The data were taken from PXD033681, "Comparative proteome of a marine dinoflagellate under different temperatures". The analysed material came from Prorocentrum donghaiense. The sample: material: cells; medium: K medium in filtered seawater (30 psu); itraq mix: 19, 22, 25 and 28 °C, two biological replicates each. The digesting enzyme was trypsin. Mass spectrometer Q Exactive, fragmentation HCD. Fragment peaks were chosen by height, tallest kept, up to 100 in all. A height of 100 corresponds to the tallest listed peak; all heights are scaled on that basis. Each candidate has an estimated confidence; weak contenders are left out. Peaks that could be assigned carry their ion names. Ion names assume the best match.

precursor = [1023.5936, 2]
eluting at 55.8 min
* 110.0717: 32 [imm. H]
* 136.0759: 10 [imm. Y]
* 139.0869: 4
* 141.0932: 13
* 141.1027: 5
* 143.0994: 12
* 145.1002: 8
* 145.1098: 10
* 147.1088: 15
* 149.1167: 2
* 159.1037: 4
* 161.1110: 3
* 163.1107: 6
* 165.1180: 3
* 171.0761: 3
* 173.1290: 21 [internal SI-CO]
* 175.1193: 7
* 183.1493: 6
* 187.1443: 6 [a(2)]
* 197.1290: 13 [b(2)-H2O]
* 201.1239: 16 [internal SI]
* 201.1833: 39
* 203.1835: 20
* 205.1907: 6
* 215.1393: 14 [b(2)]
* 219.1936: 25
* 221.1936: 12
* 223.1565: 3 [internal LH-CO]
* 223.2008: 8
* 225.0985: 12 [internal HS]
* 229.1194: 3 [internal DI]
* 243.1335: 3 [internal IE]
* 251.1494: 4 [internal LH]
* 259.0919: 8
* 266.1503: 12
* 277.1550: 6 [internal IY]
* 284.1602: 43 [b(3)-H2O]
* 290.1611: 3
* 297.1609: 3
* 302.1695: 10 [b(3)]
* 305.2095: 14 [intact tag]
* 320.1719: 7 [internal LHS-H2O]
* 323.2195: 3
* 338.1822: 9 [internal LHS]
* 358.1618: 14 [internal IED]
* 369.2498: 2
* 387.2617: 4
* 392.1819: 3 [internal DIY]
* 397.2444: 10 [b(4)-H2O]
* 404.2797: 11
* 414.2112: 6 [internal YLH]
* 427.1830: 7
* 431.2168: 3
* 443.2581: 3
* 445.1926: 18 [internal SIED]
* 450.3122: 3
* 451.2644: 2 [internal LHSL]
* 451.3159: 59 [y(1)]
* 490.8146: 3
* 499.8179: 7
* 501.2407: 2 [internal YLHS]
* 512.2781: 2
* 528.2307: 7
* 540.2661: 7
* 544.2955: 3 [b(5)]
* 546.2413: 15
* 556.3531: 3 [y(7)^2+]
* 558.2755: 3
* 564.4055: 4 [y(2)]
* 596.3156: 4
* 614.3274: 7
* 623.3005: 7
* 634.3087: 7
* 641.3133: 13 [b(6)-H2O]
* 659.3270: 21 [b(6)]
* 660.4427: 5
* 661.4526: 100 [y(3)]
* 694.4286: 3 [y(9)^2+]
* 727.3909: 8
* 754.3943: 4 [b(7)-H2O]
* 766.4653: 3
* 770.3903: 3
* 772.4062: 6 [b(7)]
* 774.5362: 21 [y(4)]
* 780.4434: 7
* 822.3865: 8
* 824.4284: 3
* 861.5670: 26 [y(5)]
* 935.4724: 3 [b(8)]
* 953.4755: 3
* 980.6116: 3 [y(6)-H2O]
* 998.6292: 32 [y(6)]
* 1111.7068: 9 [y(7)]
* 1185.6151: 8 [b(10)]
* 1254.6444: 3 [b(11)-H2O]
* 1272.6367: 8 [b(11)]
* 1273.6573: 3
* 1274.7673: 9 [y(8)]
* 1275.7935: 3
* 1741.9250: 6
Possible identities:
- ITSIEDIYLHSLPIK(+304.21) - 0.99
Mods: an iTRAQ 8-plex tag on K15
Monoisotopic mass: 2045.1715 Da
Mass error: +0.5 ppm
Intensity explained: 61%
Backbone bonds with an ion: 12 of 14
Order not fixed by the main ion series: I1-T2, I4-E5